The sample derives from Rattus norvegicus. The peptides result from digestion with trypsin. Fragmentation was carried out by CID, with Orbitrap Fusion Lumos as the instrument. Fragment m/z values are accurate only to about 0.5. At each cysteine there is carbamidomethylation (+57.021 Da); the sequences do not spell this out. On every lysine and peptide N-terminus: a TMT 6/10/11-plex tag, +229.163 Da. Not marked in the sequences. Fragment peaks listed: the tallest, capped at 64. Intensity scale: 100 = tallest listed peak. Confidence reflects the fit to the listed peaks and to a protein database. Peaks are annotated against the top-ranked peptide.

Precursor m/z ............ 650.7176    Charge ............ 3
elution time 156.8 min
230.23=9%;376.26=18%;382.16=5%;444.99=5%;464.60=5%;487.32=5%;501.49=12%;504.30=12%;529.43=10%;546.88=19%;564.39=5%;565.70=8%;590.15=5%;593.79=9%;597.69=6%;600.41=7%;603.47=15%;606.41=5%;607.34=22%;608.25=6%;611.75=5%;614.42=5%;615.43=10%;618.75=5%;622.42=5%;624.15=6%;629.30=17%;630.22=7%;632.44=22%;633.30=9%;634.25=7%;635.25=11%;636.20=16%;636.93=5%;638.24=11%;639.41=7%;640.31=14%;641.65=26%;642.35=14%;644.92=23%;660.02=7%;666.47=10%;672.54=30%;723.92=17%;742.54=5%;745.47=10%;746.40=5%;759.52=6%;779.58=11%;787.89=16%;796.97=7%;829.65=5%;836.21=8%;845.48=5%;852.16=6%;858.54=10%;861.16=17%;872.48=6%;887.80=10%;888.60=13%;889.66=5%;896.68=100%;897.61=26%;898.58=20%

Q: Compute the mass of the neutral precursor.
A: Neutral mass: 1949.131 Da; formula: (m/z − 1.00728) × 3.

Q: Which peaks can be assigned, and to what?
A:
* 672.54 = y9^2
* 644.92 = p-H2O^3
* 607.34 = b3
* 632.44 = y3
* 546.88 = b7^2
* 376.26 = y1
* 723.92 = b10^2
* 787.89 = b11^2
* 603.47 = b8^2
* 504.30 = y2
* 745.47 = y4
* 858.54 = y5
* 615.43 = y3-NH3
* 633.30 = y3+i
* 660.02 = b9^2
* 608.25 = b3+i
* 845.48 = b5-NH3
* 614.42 = y3-H2O

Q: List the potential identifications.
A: YVDRVTELLQQK, 99%

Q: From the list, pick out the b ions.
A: b3, b7, b8, b9, b10 and b11.

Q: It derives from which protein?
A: CDK5 regulatory subunit-associated protein 3 (Cdk5rap3, Q9JLH7), residues 427 to 438.

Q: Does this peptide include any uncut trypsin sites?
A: 1, on the C-terminal side of R4.